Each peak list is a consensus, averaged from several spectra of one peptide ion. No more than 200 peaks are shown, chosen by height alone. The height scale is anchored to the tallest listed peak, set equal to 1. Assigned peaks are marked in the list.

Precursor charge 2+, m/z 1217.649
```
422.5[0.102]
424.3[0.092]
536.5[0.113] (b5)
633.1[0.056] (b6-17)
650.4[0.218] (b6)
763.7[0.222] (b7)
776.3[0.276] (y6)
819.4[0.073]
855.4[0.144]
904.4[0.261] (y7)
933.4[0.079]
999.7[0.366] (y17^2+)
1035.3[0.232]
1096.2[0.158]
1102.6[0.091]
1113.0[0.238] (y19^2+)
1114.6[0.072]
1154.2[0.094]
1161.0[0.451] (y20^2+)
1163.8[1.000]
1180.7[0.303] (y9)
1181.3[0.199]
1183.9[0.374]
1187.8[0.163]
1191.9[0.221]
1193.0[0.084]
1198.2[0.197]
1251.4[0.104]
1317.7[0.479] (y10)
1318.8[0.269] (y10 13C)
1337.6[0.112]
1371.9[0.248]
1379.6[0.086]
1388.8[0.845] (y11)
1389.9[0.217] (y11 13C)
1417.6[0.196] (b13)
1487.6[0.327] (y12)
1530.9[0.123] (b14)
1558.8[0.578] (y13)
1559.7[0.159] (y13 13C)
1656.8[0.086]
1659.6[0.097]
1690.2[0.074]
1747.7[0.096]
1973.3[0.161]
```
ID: LPPEVNLIAVAHYLQALEC(cam)QR, confident, 99%
PTMs: carbamidomethylation on C19
Chemical formula: C109H176N30O31S
Taxon: Escherichia coli

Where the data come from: In terms of species, the sample is from Escherichia coli. Fragmented by CID. The fragment scans are low resolution (about ±0.5 m/z).